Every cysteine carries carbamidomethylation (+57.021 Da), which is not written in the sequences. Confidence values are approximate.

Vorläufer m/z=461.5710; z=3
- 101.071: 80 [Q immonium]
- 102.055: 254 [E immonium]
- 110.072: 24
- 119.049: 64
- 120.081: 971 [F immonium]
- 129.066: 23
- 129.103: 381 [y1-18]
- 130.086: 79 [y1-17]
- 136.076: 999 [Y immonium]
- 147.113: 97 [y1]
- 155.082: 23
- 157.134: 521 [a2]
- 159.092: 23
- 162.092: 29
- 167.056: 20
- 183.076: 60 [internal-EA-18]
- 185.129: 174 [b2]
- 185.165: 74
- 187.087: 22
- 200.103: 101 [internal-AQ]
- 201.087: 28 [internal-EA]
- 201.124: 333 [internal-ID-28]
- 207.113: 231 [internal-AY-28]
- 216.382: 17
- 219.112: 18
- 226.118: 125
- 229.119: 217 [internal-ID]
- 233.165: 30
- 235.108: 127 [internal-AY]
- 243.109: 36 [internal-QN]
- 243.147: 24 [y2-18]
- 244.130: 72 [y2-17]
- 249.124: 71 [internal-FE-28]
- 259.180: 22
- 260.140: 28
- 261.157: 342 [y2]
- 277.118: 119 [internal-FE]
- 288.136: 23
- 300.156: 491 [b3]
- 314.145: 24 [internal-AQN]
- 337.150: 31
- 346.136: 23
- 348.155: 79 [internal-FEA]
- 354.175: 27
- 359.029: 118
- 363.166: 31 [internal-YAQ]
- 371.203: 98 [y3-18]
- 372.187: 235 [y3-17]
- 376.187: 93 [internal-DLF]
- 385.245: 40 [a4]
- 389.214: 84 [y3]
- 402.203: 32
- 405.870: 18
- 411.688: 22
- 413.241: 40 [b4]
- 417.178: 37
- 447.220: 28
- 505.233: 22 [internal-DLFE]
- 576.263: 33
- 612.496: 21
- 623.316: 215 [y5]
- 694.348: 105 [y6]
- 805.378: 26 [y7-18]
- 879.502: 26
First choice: AIDLFEAYAQNK
Reliability: 0.99
Modified residues: none; Elemental formula: C63H95N15O20; Matched intensity: 88%; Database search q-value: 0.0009; Observed mass: 1381.691 Da

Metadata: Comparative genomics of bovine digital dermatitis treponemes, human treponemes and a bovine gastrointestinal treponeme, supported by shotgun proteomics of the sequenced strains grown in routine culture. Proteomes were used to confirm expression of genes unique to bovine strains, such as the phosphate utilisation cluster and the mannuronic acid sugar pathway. Recorded for this sample: organism: Treponema pedis; material: cell pellet. The digesting enzyme was trypsin. Analysis was carried out on Q Exactive.